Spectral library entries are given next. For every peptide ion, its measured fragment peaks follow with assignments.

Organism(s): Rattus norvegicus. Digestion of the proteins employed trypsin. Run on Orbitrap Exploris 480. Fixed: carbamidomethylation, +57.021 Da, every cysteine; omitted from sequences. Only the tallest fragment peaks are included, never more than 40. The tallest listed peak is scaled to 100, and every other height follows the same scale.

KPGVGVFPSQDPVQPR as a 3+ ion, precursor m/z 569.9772
120.081: 30.7 immonium F
129.102: 50.6
132.102: 6.2
136.076: 14.9
147.113: 10.7
155.081: 5.7 int(PG)
169.133: 6.1
175.119: 17.9 y1
185.092: 7.8 int(PS)
201.123: 32.1
226.318: 6.9
226.332: 17.2
229.118: 19.8
244.093: 8.6 int(QD)
272.172: 12.8 y2
371.240: 9.5
400.230: 9.1 y3
410.239: 6.7 int(PGVGV)
423.235: 7.1
428.177: 11.5 int(PSQD)
499.302: 7.8 y4
538.335: 17.8 b6
557.307: 6.0 int(PGVGVF)
596.351: 100.0 y5
615.308: 10.4
657.407: 5.6 a7
679.307: 6.2
685.403: 40.4 b7
686.345: 8.2
706.861: 10.1
711.379: 20.1 y6
768.444: 9.3
839.436: 7.6 y7
842.399: 13.2
926.468: 7.9 y8
1314.647: 5.8
1413.715: 40.4
1477.714: 13.3
1542.758: 22.3
1606.756: 9.2
Estimated probability: 0.99

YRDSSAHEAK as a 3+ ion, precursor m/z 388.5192
129.102: 100.0 y1-18
136.076: 9.3 immonium Y
147.113: 28.7 y1
159.076: 6.2
159.092: 9.8
173.092: 6.7
175.119: 35.7
209.104: 4.7
215.140: 7.2
218.150: 6.3 y2
223.064: 7.6
226.324: 28.2
226.340: 5.2
240.134: 9.0
242.187: 7.6
267.109: 6.9
272.175: 6.4
275.208: 4.2
285.010: 8.2
303.214: 12.3
312.178: 6.1
338.146: 4.3 int(AHE)
347.193: 5.5 y3
355.070: 32.4
376.536: 8.8
379.703: 4.4
382.210: 19.4
384.217: 7.0
409.216: 4.6
452.748: 5.2
479.771: 4.3
484.252: 16.1 y4
603.280: 6.9
609.263: 7.7 b5
652.305: 8.8 a6
680.301: 22.1 b6
775.431: 28.7
789.362: 9.8 a7
817.359: 10.9 b7
946.400: 5.3 b8
Estimated probability: 0.99

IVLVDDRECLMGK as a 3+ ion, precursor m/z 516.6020
120.081: 31.5
129.102: 56.7 y1-18
136.076: 13.7
147.113: 26.9 y1
159.091: 14.8
173.092: 13.6
175.119: 42.9
185.165: 100.0 a2
199.180: 12.4
201.087: 15.5
201.123: 11.7
204.134: 26.5 y2
213.160: 29.6 b2
215.139: 32.6
225.123: 12.5
226.318: 20.8
226.334: 43.6
244.093: 15.7
256.165: 11.9
409.735: 13.3
444.291: 10.9
461.283: 19.9
474.283: 14.9
483.269: 43.3
532.803: 39.6
576.310: 17.9
597.326: 16.6
628.415: 13.3
673.362: 73.0
717.858: 10.4 y12^2
746.421: 11.7
764.431: 10.9
819.445: 30.2
887.493: 15.8
1008.460: 16.5 y8
1123.489: 11.0 y9
1137.633: 11.1
1250.663: 14.5
1307.685: 83.7
1335.637: 29.5 y11
Estimated probability: 0.99

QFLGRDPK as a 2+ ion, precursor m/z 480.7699
120.081: 10.3 immonium F
129.066: 5.4
129.102: 100.0 y1-18
136.076: 10.4
147.113: 36.4 y1
157.097: 4.1
173.128: 9.5
175.119: 21.0
179.048: 7.7
185.165: 8.6
215.139: 12.8
218.150: 26.0
223.155: 7.0
226.328: 7.1
235.108: 17.3
244.166: 21.3 y2
251.150: 6.7
263.103: 18.6
292.166: 6.9
303.178: 5.2
352.185: 4.0
365.218: 9.7
367.198: 4.2
381.193: 6.8
403.231: 4.8
424.709: 9.5
471.243: 4.1
488.294: 4.6
518.258: 6.8
602.338: 5.7 b5
618.302: 4.7
633.284: 22.0
685.398: 6.4 y6
710.336: 4.5
717.366: 26.1 b6
747.345: 12.2
761.377: 7.5
778.494: 5.6
848.411: 12.2
860.431: 4.1
Estimated probability: 0.90

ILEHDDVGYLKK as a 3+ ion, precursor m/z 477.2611
120.081: 17.1
129.102: 100.0 y1-18
136.076: 35.4 immonium Y
138.055: 21.9
141.066: 8.6
147.113: 44.8 y1
155.082: 9.2
159.092: 18.0
170.060: 12.6
175.119: 27.6
187.144: 8.1
199.181: 53.7 a2
205.064: 16.7
220.108: 8.6
226.323: 20.6
227.175: 13.4 b2
251.150: 9.8
258.145: 11.8
275.171: 7.6
275.208: 9.6 y2
305.182: 9.4
364.234: 7.8
400.230: 12.3
444.735: 7.7
479.153: 7.6
568.237: 9.9
570.336: 8.5
608.376: 12.3 y5
648.371: 24.7
665.288: 7.9
665.291: 12.4
694.297: 21.7
728.405: 76.0
734.392: 10.5
889.486: 13.7
937.498: 11.4 y8
1074.557: 21.7 y9
1111.661: 11.2
1185.590: 8.1 y10-18
1316.683: 8.6 y11
Estimated probability: 0.99